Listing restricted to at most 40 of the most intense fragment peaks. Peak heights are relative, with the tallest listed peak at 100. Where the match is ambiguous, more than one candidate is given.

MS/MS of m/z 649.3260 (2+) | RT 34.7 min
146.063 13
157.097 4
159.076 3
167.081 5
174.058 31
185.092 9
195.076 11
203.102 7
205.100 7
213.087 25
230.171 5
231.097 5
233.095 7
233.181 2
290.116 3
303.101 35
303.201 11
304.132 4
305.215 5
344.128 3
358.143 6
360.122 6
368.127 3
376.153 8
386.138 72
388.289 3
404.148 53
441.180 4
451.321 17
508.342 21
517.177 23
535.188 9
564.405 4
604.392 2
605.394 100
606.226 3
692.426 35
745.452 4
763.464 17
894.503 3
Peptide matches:
1. [Acetyl]-METMASPGK[TMTpro]	very strong, 99%
PTMs: acetylation on the N-terminus and a TMTpro tag on K9
Elemental formula: C48[13C]7H93N11[15N]2O18S2
Calculated monoisotopic mass: 1296.6378 Da
Bond coverage: 8 of 8
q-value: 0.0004
Protein's organism: Homo sapiens
Measured neutral mass: 1296.637 Da
Annotated peaks: a1 146.063 | int SP-CO 157.097 | int AS 159.076 | int SP-H2O 167.081 | b1 174.058 | int SP 185.092 | int ET-CO 203.102 | int TM-CO 205.100 | int ET-H2O 213.087 | int ET 231.097 | int TM 233.095 | int MAS 290.116 | b2 303.101 | int TMA 304.132 | tag ion 305.215 | a3 376.153 | b3-H2O 386.138 | b3 404.148 | y1 451.321 | y2 508.342 | b4-H2O 517.177 | b4 535.188 | y3 605.394 | b5 606.226 | y4 692.426 | y5-H2O 745.452 | y5 763.464 | y6 894.503

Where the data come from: The sample was obtained from Homo sapiens. The sample: material: cells. Protease: trypsin. Fragmentation mode: HCD.